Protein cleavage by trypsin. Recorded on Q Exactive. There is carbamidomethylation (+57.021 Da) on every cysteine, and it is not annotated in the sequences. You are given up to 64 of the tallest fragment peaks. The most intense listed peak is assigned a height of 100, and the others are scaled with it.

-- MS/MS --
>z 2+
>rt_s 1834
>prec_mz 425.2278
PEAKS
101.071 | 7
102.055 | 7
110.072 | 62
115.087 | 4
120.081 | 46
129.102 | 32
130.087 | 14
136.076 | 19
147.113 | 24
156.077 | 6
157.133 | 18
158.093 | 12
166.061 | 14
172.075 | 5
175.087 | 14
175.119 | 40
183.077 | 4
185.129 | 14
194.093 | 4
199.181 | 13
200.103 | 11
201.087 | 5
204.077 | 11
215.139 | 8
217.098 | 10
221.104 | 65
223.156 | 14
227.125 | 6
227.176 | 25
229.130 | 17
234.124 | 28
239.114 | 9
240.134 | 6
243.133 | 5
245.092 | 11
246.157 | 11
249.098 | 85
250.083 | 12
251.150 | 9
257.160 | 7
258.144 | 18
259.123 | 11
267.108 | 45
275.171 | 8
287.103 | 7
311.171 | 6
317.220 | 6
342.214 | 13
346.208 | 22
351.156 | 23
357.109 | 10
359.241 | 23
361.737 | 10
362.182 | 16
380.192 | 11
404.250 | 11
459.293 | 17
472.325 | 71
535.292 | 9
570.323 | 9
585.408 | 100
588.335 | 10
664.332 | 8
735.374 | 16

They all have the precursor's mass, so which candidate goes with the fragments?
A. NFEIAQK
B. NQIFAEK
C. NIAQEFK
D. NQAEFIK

The peptide is NFEIAQK (A). The b and y ion matches total 5 for A, 1 for B, 1 for C and 1 for D.

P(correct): 99%
Interpreted peaks:
147.113 → y1
275.171 → y2
346.208 → y3
459.293 → y4
588.335 → y5
129.102 → y1-H2O
130.087 → y1-NH3
257.160 → y2-H2O
258.144 → y2-NH3
570.323 → y5-H2O
245.092 → b2-NH3
234.124 → a2
101.071 → imm Q
102.055 → imm E
120.081 → imm F
Probable co-eluting peptide: IAEMSGIK, charge 2, m/z 424.73; its peaks: b2 185.129, y3 317.220, y4 404.250, y5 535.292, y6 664.332, y7 735.374